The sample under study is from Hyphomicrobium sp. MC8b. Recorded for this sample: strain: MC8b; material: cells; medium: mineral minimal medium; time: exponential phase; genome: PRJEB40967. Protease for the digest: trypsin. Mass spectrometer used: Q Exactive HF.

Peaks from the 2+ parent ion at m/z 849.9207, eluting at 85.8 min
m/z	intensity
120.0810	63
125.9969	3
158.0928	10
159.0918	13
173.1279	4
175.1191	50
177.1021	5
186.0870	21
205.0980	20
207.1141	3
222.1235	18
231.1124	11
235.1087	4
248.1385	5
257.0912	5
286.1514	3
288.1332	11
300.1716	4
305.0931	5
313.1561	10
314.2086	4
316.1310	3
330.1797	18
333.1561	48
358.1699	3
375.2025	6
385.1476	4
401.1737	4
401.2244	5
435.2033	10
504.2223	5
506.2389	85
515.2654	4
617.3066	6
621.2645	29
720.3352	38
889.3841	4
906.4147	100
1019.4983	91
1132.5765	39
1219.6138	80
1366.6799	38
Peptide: FGQFSLLWVDMAER
Match probability: 0.99
Other candidates: none close
Modified residues: none
Theoretical neutral mass: 1697.8236 Da
Precursor mass error: +1.9 ppm
Share of listed intensity explained: 86%
Bonds covered: 11 of 13
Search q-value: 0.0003
Neutral mass: 1697.827 Da
Residues whose order the peaks leave open: F1-G2, A12-E13
Peaks accounted for: y1 = 175.12, y3 = 375.20, y4 = 506.24, y5 = 621.26, y6 = 720.34, y7 = 906.41, y8 = 1019.50, y9 = 1132.58, y10 = 1219.61, y11 = 1366.68, b2 = 205.10, b3 = 333.16, y1-NH3 = 158.09, y2-H2O = 286.15, y3-NH3 = 358.17, y7-NH3 = 889.38, b3-NH3 = 316.13, a2 = 177.10, internal GQ = 186.09, internal FS-CO = 207.11, internal FS = 235.11, internal LW = 300.17, internal SLL = 314.21, F immonium = 120.08, W immonium = 159.09